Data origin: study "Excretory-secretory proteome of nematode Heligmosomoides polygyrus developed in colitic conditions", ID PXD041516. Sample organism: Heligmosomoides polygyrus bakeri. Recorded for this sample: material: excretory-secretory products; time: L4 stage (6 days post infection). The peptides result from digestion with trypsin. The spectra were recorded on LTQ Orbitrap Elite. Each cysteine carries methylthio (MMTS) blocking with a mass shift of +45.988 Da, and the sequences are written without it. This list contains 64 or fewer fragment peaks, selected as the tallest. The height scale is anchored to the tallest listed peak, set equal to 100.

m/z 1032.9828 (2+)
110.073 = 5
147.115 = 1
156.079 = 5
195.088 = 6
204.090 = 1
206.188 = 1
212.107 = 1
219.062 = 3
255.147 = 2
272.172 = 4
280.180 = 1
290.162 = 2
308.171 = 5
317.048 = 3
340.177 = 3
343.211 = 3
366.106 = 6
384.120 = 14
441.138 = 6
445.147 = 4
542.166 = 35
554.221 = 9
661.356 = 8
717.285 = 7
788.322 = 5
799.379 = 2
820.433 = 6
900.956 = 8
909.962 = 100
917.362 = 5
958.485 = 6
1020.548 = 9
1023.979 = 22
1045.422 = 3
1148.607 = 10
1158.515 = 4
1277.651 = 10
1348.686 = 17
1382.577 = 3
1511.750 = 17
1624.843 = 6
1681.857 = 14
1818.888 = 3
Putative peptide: CPHGLYAEQLSGTAFTAPR
Estimated probability: 0.99
Not ruled out: none close
Mods: only the fixed ones
Elemental formula: C90H137N25O27S2
Calculated monoisotopic mass: 2063.9557 Da
Protein's organism: Heligmosomoides polygyrus
What each peak is: y17^2+ 909.962; parent-H2O^2+ 1023.979; y14 1511.750; y13 1348.686; b3 384.120; y16 1681.857; y12 1277.651; y11 1148.607; y10 1020.548; b5 554.221; y17-H2O^2+ 900.956; b6 717.285; y18^2+ 958.485; y15 1624.843; b4 441.138; y8 820.433; b3-H2O 366.106; HG internal 195.088; b7 788.322; HGL internal 308.171; b8 917.362; immonium H 110.073; y2 272.172; b10 1158.515; y3 343.211; b9 1045.422; a2 219.062; y2-NH3 255.147